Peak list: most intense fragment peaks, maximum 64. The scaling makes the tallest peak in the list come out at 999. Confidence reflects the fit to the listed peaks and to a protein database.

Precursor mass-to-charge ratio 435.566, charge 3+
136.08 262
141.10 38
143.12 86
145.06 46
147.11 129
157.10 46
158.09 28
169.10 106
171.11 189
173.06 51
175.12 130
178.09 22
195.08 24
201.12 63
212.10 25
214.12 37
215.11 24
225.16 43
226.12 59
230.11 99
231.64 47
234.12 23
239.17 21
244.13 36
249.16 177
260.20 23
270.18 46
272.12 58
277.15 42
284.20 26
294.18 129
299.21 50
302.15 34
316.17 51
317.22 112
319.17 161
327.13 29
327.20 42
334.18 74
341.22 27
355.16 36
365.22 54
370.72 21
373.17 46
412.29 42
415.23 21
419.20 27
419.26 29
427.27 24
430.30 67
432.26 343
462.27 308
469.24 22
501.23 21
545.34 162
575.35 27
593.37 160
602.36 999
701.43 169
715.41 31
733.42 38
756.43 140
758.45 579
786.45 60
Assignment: DGVTQAGTLPAFK (prob. 99%)
PTMs: none | Formula: C58H93N15O19 | Calculated mass: 1303.6772 Da | Intensity explained: 19% | Bond coverage: 10 of 12 | Residues the ladder does not order: D1-G2, G7-T8
Explained peaks:
m/z 145.06: a2
m/z 147.11: y1
m/z 173.06: b2
m/z 231.64: y4^2+
m/z 244.13: a3
m/z 272.12: b3
m/z 277.15: y2-NH3
m/z 294.18: y2
m/z 355.16: b4-H2O
m/z 365.22: y3
m/z 373.17: b4
m/z 462.27: y4
m/z 501.23: b5
m/z 575.35: y5
m/z 715.41: y7-H2O
m/z 733.42: y7
m/z 786.45: y8-H2O
Probable co-eluting peptide: LGVGLLSGR (2+), giving b2 171.11, y1 175.12, b3 270.18, y3 319.17, b4 327.20, y4 432.26, y5 545.34, y6 602.36, y7 701.43, y8 758.45

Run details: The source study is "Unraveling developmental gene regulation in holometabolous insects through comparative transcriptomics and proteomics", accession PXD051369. Taxonomy: Bombyx mori. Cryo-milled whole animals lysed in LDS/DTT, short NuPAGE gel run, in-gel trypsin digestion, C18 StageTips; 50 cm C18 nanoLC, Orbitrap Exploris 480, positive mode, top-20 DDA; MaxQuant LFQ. Recorded for this sample: material: whole animal; time: egg, freshly laid (white); stage: egg. Peptides were produced with trypsin as the protease. Setup: Orbitrap Exploris 480, HCD.